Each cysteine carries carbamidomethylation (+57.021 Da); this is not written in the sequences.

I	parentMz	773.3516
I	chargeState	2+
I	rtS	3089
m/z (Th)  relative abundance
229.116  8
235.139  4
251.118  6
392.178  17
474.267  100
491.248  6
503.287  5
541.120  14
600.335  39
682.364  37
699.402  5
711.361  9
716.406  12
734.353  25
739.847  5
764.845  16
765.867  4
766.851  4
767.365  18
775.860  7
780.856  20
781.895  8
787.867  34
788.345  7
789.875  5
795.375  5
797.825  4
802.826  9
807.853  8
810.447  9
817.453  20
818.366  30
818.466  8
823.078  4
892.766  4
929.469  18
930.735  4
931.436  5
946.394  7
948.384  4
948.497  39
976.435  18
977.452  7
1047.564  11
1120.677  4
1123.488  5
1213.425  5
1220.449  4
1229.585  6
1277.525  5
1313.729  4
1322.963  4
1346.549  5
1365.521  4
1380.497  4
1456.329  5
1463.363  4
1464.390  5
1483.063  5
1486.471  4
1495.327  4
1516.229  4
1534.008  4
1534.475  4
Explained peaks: 503.29 y(4) | 600.34 y(5) +P | 699.40 y(6) +V | 929.47 y(8) +DD | 1229.59 y(10) +NW | 946.39 b(8) | 682.36 y(6)-NH3 | 764.85 p-NH3^2
Leading candidate: TSQNWDDVPDQIK 90%
Mods: none | Chemical formula: C66H100N18O25 | Monoisotopic mass: 1544.7107 Da | Error: -14.3 ppm | Explained intensity: 18% | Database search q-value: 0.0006 | Species: Cuniculiplasma divulgatum | Precursor neutral mass: 1544.689 Da | Residues whose order the peaks leave open: T1-Q3, N4-W5, D10-K13

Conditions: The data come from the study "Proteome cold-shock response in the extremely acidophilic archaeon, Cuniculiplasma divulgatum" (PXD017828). Organism of origin: Cuniculiplasma divulgatum. The sample: strain: S5 (JCM 30642T); material: cells; medium: modified DSMZ medium 88. Proteins were digested with trypsin.